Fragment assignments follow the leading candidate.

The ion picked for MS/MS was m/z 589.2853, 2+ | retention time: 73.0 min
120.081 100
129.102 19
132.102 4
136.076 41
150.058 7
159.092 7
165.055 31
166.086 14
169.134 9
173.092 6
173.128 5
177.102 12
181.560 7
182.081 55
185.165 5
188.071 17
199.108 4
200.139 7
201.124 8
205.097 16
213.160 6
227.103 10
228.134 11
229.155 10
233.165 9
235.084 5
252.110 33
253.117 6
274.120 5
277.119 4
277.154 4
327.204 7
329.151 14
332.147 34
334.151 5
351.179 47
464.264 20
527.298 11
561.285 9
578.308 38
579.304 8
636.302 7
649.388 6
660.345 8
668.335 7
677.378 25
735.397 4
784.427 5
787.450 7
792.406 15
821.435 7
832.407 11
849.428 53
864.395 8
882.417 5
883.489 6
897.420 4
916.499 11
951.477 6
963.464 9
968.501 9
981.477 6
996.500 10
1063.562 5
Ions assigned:
ion	m/z
immonium F	120.081
immonium Y	136.076
int. GF-CO	177.102
y1	182.081
int. VL-CO	185.165
int. LN-CO	200.139
int. GF	205.097
int. VL	213.160
int. LN	228.134
b2-NH3	235.084
b2	252.110
int. VLN	327.204
y2	329.151
b3-NH3	334.151
b3	351.179
b4	464.264
b5-NH3	561.285
b5	578.308
b6-NH3	660.345
b6	677.378
b7	792.406
a8	821.435
b8-NH3	832.407
b8	849.428
a9	968.501
b9	996.500
Rank 1: NHVLNVDGFY (confidence 99%)
Elemental formula: C54H76N14O16; Calculated monoisotopic mass: 1176.5564 Da; Mass error: -0.3 ppm; Observed mass: 1176.556 Da

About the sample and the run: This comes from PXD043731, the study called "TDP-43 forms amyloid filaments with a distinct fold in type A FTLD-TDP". The sample is from Homo sapiens. Protease for the digest: chymotrypsin. Note that the data were acquired on Orbitrap Eclipse with HCD fragmentation.